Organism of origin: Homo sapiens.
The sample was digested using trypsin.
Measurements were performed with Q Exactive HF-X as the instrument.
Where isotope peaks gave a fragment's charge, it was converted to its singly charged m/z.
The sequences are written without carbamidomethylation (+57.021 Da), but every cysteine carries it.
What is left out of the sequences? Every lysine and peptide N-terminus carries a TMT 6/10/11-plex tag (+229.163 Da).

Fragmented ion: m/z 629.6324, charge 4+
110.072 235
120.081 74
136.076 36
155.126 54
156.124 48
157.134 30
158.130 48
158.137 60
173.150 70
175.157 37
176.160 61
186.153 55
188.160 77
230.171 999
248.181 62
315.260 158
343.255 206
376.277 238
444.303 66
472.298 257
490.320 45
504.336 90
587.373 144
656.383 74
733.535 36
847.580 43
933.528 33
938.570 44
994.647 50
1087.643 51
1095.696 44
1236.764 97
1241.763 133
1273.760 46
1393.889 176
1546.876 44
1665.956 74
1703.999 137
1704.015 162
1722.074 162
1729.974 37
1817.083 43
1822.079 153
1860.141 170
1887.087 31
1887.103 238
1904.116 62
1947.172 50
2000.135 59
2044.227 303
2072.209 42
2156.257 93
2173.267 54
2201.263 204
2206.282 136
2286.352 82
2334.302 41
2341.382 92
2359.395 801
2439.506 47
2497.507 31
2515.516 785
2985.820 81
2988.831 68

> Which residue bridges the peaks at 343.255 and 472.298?
The step is 129.043; glutamate (E) has residue mass 129.043 and matches it.

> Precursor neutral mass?
From (m/z − 1.00728) × 4 we get 2514.500 Da.

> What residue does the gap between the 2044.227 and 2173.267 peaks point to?
Delta = 129.040; match: glutamate (E) (residue mass 129.043).

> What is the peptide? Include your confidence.
* IEPSPYKFTFNKK: 0.99

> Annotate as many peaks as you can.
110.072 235 ?
120.081 74 imm F
136.076 36 imm Y
155.126 54 ?
156.124 48 ?
157.134 30 ?
158.130 48 ?
158.137 60 ?
173.150 70 ?
175.157 37 ?
176.160 61 ?
186.153 55 ?
188.160 77 ?
230.171 999 tag ion
248.181 62 ?
315.260 158 a1
343.255 206 b1
376.277 238 y1
444.303 66 a2
472.298 257 b2
490.320 45 ?
504.336 90 ?
587.373 144 ?
656.383 74 b4
733.535 36 y2
847.580 43 y3
933.528 33 ?
938.570 44 ?
994.647 50 y4
1087.643 51 ?
1095.696 44 y5
1236.764 97 ?
1241.763 133 ?
1273.760 46 b7
1393.889 176 ?
1546.876 44 ?
1665.956 74 ?
1703.999 137 ?
1704.015 162 ?
1722.074 162 ?
1729.974 37 ?
1817.083 43 ?
1822.079 153 ?
1860.141 170 y9
1887.087 31 ?
1887.103 238 ?
1904.116 62 ?
1947.172 50 y10
2000.135 59 ?
2044.227 303 y11
2072.209 42 ?
2156.257 93 y12-17
2173.267 54 y12
2201.263 204 ?
2206.282 136 ?
2286.352 82 ?
2334.302 41 ?
2341.382 92 ?
2359.395 801 ?
2439.506 47 ?
2497.507 31 ?
2515.516 785 parent
2985.820 81 ?
2988.831 68 ?

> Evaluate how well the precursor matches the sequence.
-0.7 ppm, based on a calculated m/z of 629.6328.

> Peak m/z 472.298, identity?
The peak at m/z 472.298 is the ion b2, which here means the first 2 residues (IE), charge 1+.